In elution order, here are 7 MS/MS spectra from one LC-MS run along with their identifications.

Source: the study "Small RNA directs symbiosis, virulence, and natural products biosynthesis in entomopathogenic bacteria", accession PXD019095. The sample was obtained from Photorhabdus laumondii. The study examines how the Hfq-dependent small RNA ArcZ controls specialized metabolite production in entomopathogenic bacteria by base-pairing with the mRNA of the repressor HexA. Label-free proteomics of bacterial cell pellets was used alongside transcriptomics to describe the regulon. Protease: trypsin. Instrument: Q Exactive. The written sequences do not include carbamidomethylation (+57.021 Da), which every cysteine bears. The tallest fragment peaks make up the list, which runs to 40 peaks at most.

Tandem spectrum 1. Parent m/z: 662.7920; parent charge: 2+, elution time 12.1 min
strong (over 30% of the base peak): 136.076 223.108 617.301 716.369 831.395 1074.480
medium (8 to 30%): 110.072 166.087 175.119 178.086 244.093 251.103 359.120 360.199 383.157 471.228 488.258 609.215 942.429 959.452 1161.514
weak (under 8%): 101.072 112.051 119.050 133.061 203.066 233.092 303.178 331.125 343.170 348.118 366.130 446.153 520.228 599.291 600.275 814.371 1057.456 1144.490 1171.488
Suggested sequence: YSDQDVEQGQR [very strong]
Formula: C53H81N17O23 | Stretches of unproven order: none
Fragment matches:
175.119 → y1
303.178 → y2
360.199 → y3
488.258 → y4
617.301 → y5
716.369 → y6
831.395 → y7
959.452 → y8
1074.480 → y9
1161.514 → y10
251.103 → b2
366.130 → b3
609.215 → b5
343.170 → y3-NH3
471.228 → y4-NH3
599.291 → y5-H2O
600.275 → y5-NH3
814.371 → y7-NH3
942.429 → y8-NH3
1057.456 → y9-NH3
1144.490 → y10-NH3
233.092 → b2-H2O
348.118 → b3-H2O
223.108 → a2
203.066 → internal SD
244.093 → internal DQ
331.125 → internal SDQ
359.120 → internal DQD
446.153 → internal SDQD
101.072 → imm(Q)
136.076 → imm(Y)

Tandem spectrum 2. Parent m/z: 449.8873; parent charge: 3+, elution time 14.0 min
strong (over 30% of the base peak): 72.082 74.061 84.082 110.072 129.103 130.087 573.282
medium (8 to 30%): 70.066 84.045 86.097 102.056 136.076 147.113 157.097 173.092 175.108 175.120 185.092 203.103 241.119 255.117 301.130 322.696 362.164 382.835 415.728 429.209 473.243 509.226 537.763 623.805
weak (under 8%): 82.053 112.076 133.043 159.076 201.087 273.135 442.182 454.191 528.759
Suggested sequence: TTAEDADREALR [very strong]
Formula: C53H90N18O23 | Stretches of unproven order: A6-D7, R8-L11
Fragment matches:
175.120 → y1
322.696 → y5(2+)
415.728 → y7(2+)
473.243 → y8(2+)
537.763 → y9(2+)
573.282 → y10(2+)
623.805 → y11(2+)
203.103 → b2
528.759 → y9-H2O(2+)
185.092 → b2-H2O
74.061 → a1
175.108 → a2
84.045 → imm(E-H2O)
86.097 → imm(L/I)
102.056 → imm(E)

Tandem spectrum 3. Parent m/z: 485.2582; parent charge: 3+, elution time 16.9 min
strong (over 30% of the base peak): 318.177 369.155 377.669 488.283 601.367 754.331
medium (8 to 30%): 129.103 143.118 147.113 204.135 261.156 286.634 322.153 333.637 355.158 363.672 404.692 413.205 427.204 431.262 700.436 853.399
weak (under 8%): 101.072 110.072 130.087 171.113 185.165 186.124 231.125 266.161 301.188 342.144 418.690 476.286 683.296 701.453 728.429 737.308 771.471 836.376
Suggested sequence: KHECQAVIGIGGGK [very strong]
Formula: C61H104N20O19S | Stretches of unproven order: K1-H2, E3-Q5
Fragment matches:
147.113 → y1
204.135 → y2
261.156 → y3
318.177 → y4
431.262 → y5
488.283 → y6
601.367 → y7
301.188 → y7(2+)
700.436 → y8
771.471 → y9
266.161 → b2
683.296 → b5
754.331 → b6
377.669 → b6(2+)
853.399 → b7
427.204 → b7(2+)
129.103 → y1-H2O
130.087 → y1-NH3
186.124 → y2-H2O
333.637 → b5-NH3(2+)
737.308 → b6-NH3
369.155 → b6-NH3(2+)
836.376 → b7-NH3
418.690 → b7-NH3(2+)
143.118 → internal AV-CO
171.113 → internal AV
101.072 → imm(Q)
110.072 → imm(H)

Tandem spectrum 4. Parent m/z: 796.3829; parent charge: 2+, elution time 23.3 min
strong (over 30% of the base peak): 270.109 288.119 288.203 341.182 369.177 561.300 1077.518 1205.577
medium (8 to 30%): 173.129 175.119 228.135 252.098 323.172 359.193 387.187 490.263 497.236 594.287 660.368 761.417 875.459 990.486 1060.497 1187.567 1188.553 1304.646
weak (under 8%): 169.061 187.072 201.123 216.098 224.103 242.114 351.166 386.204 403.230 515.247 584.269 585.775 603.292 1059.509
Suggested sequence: EGTVQSDNTVASDLR [very strong]
Formula: C63H106N20O28 | Stretches of unproven order: E1-G2
Fragment matches:
175.119 → y1
288.203 → y2
403.230 → y3
490.263 → y4
561.300 → y5
660.368 → y6
761.417 → y7
875.459 → y8
990.486 → y9
1077.518 → y10
1205.577 → y11
603.292 → y11(2+)
1304.646 → y12
187.072 → b2
288.119 → b3
387.187 → b4
515.247 → b5
386.204 → y3-NH3
1059.509 → y10-H2O
1060.497 → y10-NH3
1187.567 → y11-H2O
1188.553 → y11-NH3
594.287 → y11-H2O(2+)
169.061 → b2-H2O
270.109 → b3-H2O
369.177 → b4-H2O
497.236 → b5-H2O
584.269 → b6-H2O
359.193 → a4
173.129 → internal TV-CO
201.123 → internal TV
216.098 → internal QS
228.135 → internal VQ

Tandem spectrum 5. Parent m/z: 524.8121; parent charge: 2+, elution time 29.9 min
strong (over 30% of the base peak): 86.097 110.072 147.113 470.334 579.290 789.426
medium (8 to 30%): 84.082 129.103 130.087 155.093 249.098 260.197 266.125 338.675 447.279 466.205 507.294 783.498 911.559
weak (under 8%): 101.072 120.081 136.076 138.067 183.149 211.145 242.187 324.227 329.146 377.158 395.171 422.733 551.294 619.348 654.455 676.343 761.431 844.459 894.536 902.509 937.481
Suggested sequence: HQEALPLLK [very strong]
Formula: C48H81N13O13 | Stretches of unproven order: none
Fragment matches:
147.113 → y1
260.197 → y2
470.334 → y4
654.455 → y6
783.498 → y7
911.559 → y8
266.125 → b2
395.171 → b3
466.205 → b4
579.290 → b5
676.343 → b6
338.675 → b6(2+)
789.426 → b7
902.509 → b8
129.103 → y1-H2O
130.087 → y1-NH3
242.187 → y2-H2O
894.536 → y8-NH3
447.279 → y8-H2O(2+)
249.098 → b2-NH3
377.158 → b3-H2O
551.294 → a5
761.431 → a7
183.149 → internal LP-CO
211.145 → internal LP
324.227 → internal LPL
329.146 → internal QEA
84.082 → imm(K-NH3)
86.097 → imm(L/I)
101.072 → imm(Q)
110.072 → imm(H)

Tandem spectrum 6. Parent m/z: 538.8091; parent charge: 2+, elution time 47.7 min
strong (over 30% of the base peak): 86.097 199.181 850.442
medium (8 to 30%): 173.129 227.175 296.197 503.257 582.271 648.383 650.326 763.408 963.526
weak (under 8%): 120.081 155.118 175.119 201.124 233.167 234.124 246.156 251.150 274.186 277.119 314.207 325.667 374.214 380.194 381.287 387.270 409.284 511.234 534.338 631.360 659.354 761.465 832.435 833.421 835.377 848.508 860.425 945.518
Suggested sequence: ILSLFEQAR [very strong]
Formula: C49H81N13O14 | Stretches of unproven order: none
Fragment matches:
175.119 → y1
246.156 → y2
374.214 → y3
503.257 → y4
650.326 → y5
325.667 → y5(2+)
763.408 → y6
850.442 → y7
963.526 → y8
227.175 → b2
314.207 → b3
832.435 → y7-H2O
833.421 → y7-NH3
945.518 → y8-H2O
296.197 → b3-H2O
409.284 → b4-H2O
199.181 → a2
173.129 → internal LS-CO
201.124 → internal LS
277.119 → internal FE
86.097 → imm(L/I)
120.081 → imm(F)
Probable second peptide in the scan: LHEMAPSSLNFIVR (3+, m/z 538.62): b2 251.150, y2 274.186, b3 380.194, y3 387.270, b4 511.234, y4 534.338, b5 582.271, y5 648.383, y6 761.465, y7 848.508

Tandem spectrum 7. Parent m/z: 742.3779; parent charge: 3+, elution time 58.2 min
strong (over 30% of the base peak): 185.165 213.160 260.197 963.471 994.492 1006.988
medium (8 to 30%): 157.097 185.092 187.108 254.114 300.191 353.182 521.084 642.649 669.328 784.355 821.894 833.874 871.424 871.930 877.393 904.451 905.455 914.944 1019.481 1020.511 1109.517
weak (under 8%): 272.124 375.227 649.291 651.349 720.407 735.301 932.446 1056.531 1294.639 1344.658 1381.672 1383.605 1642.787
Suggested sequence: LVSPSVGGFSGKDPLDYMDIK [very strong]
Formula: C100H157N23O32S | Stretches of unproven order: G7-F9, G11-K12, P14-L15, Y17-M18, I20-K21
Fragment matches:
260.197 → y2
375.227 → y3
669.328 → y5
784.355 → y6
994.492 → y8
1109.517 → y9
1294.639 → y11
1381.672 → y12
1642.787 → y15
821.894 → y15(2+)
871.424 → y16(2+)
914.944 → y17(2+)
963.471 → y18(2+)
642.649 → y18(3+)
1006.988 → y19(2+)
1056.531 → y20(2+)
213.160 → b2
300.191 → b3
185.165 → a2
157.097 → internal VG
185.092 → internal SP
187.108 → internal VS
254.114 → internal SPS-H2O
272.124 → internal SPS
735.301 → internal PLDYMD
871.930 → y16(2+) 13C